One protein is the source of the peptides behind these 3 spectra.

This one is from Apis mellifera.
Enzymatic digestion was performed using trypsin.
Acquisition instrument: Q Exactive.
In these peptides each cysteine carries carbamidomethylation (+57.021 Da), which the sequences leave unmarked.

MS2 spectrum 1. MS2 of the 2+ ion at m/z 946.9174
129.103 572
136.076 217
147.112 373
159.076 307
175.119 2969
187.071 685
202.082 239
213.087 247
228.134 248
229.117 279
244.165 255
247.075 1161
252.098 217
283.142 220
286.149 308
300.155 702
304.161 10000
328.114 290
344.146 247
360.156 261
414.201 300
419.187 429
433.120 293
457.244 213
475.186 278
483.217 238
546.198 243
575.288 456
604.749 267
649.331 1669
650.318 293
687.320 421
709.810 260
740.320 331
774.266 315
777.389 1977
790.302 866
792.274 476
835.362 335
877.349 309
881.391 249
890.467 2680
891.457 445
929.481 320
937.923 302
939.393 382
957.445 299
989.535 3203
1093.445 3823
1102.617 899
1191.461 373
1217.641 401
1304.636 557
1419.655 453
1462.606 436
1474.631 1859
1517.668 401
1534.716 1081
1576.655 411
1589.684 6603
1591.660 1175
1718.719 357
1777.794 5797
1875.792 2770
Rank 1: DALNSALDEEMERDER - confident
Peak identities:
304.161 y2
1589.684 b14
1777.794 y15
1093.445 y8
175.119 y1
1474.631 b13
300.155 b3
187.071 b2
575.288 y4
1462.606 y12-NH3
419.187 y3
1576.655 y13-NH3
1191.461 y9-NH3
1718.719 b15
835.362 y6
740.320 y12²⁺
286.149 y2-H2O
159.076 a2
937.923 parent-H2O²⁺
414.201 b4
229.117 LD internal
604.749 y9²⁺
228.134 LN internal
202.082 NS internal
483.217 b5-H2O

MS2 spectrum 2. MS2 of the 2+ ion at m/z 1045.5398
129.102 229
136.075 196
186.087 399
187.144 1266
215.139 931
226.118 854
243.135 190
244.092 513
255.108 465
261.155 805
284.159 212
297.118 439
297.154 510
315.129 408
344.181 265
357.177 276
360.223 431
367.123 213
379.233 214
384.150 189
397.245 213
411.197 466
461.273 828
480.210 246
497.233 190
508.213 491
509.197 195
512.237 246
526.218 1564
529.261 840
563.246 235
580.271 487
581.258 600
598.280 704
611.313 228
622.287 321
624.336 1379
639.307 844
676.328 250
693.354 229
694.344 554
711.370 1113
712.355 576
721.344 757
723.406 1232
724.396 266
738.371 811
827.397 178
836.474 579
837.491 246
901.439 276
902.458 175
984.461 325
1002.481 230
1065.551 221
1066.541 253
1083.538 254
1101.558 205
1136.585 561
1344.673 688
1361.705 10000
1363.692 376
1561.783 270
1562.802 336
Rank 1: TLENASLPQANDIVYTVNK - confident
Peak identities:
1361.705 y12
624.336 y5
187.144 a2
723.406 y6
711.370 b7-H2O
215.139 b2
226.118 PQ internal
639.307 PQANDI internal
529.261 b5
461.273 y4
261.155 y2
598.280 b6-H2O
1344.673 y12-NH3
836.474 y7
712.355 b7-NH3
1136.585 y10
244.092 EN internal
297.154 PQA internal
411.197 PQAN internal
297.118 ENA-H2O internal
360.223 y3
315.129 ENA internal
186.087 NA internal
357.177 LEN internal
344.181 b3
512.237 b5-NH3
129.102 y1-H2O
1065.551 y9
136.075 imm. Y
243.135 LE internal

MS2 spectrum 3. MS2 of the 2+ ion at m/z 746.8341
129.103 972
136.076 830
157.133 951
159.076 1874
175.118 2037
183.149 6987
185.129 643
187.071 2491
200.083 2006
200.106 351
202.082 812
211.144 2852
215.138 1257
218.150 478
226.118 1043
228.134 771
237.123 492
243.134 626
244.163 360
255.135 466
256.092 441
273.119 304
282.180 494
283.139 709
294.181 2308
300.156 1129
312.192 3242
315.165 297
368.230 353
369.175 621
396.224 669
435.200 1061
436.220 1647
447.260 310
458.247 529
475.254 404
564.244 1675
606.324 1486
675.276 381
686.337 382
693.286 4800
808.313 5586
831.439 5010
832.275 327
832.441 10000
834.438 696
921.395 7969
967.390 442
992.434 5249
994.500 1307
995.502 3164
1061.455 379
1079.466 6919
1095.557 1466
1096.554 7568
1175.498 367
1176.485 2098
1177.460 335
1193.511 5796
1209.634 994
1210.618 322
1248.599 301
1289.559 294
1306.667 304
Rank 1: DALNSALDEEMER - confident
Peak identities:
921.395 y7
1079.466 y9
1193.511 y10
808.313 y6
992.434 y8
693.286 y5
187.071 b2
1176.485 y10-NH3
175.118 y1
159.076 a2
564.244 y4
300.156 b3
435.200 y3
202.082 NS internal
228.134 LN internal
675.276 y5-H2O
1061.455 y9-H2O
1175.498 y10-H2O
273.119 NSA internal
315.165 LNS internal
1289.559 y11-NH3
Probably co-isolated: LAPITYPQGLSMAK/2 at m/z 745.41, with b2 185.129, y2 218.150, b3 282.180, y4 436.220, y6 606.324, y8 831.439, y9 994.500

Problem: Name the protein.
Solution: Pyruvate dehydrogenase E1 component subunit beta (PDHB, A0A7M6UMZ6).

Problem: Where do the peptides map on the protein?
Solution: DALNSALDEEMER (29-41), DALNSALDEEMERDER (29-44), TLENASLPQANDIVYTVNK (329-347).

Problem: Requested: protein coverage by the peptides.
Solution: Of the 353 residues in the protein, the peptides cover 35, or 10%.